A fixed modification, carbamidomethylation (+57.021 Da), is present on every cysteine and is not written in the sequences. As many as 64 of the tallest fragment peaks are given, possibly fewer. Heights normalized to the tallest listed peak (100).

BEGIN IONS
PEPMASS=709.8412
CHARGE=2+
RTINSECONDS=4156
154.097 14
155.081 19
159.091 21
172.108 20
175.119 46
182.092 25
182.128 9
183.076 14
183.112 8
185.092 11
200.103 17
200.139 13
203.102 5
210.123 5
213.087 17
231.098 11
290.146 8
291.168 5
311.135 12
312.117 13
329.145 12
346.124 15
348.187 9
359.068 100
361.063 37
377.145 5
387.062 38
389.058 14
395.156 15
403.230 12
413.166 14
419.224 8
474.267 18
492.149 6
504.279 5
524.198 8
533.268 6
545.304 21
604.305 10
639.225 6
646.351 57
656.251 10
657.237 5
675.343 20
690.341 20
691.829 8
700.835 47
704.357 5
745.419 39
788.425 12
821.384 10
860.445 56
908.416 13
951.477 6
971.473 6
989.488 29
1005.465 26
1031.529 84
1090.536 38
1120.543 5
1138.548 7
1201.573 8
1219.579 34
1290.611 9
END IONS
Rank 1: QAETEDVTAALDR
Probability: 0.99
Chemical formula: C57H95N17O25
Calculated monoisotopic mass: 1417.6685 Da
Protein: MotA/TolQ/ExbB proton channel family protein (SPO3172, Q5LNN1)
Location: 301-313
Neutral mass: 1417.668 Da
What each peak is: a_2 (172.11); y_1 (175.12); b_2-H2O (182.09); b_2-NH3 (183.08); b_2 (200.10); internal ET-CO (203.10); internal ET-H2O (213.09); internal ET (231.10); y_2 (290.15); b_3-H2O (311.14); b_3-NH3 (312.12); b_3 (329.15); internal TED (346.12); y_3 (403.23); b_4-NH3 (413.17); y_4 (474.27); y_5 (545.30); y_6 (646.35); b_6-H2O (656.25); b_6-NH3 (657.24); p-H2O 2+ (700.84); y_7 (745.42); y_8 (860.45); y_9-H2O (971.47); y_9 (989.49); y_10 (1090.54); y_11-H2O (1201.57); y_11 (1219.58); y_12 (1290.61)
Probable co-eluting peptide: QVQAARPDTSTWLAANAGSGK, charge 3, m/z 710.36; its peaks: y_3 (291.17); y_4 (348.19); y_5 (419.22); y_6 (533.27); y_7 (604.31); y_8 (675.34); y_9 (788.43)

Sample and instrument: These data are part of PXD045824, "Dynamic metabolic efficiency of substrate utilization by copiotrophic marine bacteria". The study's record names Alteromonas macleodii and Ruegeria pomeroyi DSS-3. Sample details: strain: DSS-3; material: cells; medium: acetate. Cleaved with trypsin. Mass spectrometer used: Orbitrap Fusion.